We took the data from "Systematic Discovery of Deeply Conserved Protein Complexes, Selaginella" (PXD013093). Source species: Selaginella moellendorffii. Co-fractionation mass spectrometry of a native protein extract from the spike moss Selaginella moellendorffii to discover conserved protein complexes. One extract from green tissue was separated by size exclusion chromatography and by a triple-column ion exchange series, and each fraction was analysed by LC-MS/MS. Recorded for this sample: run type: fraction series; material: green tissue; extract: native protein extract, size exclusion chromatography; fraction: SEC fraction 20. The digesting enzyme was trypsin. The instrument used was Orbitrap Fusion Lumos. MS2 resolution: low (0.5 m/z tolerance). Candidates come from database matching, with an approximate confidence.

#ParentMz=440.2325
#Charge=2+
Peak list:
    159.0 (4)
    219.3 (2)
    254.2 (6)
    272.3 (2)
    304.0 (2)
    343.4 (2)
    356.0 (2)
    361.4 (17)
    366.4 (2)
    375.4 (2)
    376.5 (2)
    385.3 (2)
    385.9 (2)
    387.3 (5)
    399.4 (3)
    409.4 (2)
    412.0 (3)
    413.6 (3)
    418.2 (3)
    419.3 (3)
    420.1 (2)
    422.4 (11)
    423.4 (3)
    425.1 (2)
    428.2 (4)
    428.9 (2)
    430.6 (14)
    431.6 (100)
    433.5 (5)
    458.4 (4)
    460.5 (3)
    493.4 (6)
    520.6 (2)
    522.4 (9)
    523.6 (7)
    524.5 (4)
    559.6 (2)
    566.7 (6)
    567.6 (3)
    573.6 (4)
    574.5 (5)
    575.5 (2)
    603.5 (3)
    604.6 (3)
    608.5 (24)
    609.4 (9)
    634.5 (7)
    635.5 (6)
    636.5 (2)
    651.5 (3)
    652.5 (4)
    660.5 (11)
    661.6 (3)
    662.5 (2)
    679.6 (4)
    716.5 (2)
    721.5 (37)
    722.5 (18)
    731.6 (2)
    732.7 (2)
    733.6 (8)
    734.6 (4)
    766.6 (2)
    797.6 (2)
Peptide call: GTLDAFQK
Posterior probability: 99%
Modified residues: none | Theoretical neutral mass: 878.4498 Da | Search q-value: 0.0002 | Precursor neutral mass: 878.450 Da | Order not shown by the fragments: G1-T2, F6-Q7
Assignments: y3 422.4, y4 493.4, y5 608.5, y6 721.5, y6^2 361.4, b3 272.3, b4 387.3, b5 458.4, b7 733.6, b7-NH3 716.5, precursor-H2O^2 431.6, y3 M+1 423.4, y5 M+1 609.4, y6 M+1 722.5, b7 M+1 734.6